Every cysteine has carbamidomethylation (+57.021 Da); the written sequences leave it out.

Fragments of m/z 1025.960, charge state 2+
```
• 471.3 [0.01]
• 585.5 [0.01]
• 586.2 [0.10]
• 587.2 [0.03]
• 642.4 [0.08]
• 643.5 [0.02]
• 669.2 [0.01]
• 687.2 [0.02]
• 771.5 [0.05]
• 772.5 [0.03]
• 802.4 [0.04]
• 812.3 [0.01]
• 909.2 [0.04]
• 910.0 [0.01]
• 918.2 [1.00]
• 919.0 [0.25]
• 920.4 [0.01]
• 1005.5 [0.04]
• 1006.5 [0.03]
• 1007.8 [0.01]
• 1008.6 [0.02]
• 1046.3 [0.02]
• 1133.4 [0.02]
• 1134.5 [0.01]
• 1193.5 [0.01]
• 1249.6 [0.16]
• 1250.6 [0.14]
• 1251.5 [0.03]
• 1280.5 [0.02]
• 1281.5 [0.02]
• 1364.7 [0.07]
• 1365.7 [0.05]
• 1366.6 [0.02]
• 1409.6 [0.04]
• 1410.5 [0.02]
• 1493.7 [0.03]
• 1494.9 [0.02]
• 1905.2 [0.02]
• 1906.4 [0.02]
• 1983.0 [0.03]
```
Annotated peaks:
ion	m/z
y(6)	642.4
y(7)	771.5
y(9)	1005.5
y(11)	1249.6
y(12)	1364.7
y(13)	1493.7
y(16)^2	918.2
b(6)	687.2
b(7)	802.4
b(9)	1046.3
b(10)	1133.4
b(11)	1280.5
b(12)	1409.6
b(6)-H2O	669.2
y(6) M+1	643.5
y(7) M+1	772.5
y(9) M+1	1006.5
y(11) M+1	1250.6
y(12) M+1	1365.7
b(12) M+1	1410.5
y(13) M+1	1494.9
Peptide call: SEPDEEDPFSFEGPEIVK, probability 99%
Mods: none
Molecular formula: C91H131N19O35
Calculated mass: 2049.9055 Da
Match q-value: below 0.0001
Protein match: Nucleosome assembly protein 1-like 4 (CGI_10003086, K1QKW8)
Position in protein: 274-291
Organism: Magallana gigas
Stretches of unproven order: S1-E2, P3-E5, P8-F9, G13-K18

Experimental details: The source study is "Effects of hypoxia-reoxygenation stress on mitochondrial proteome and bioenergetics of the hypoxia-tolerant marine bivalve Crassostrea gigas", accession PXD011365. Origin (species): Magallana gigas. Sample details: material: gill mitochondria; extract: phosphoprotein-enriched mitochondrial proteins. Proteolysis: trypsin. Fragment tolerance: 0.5 m/z.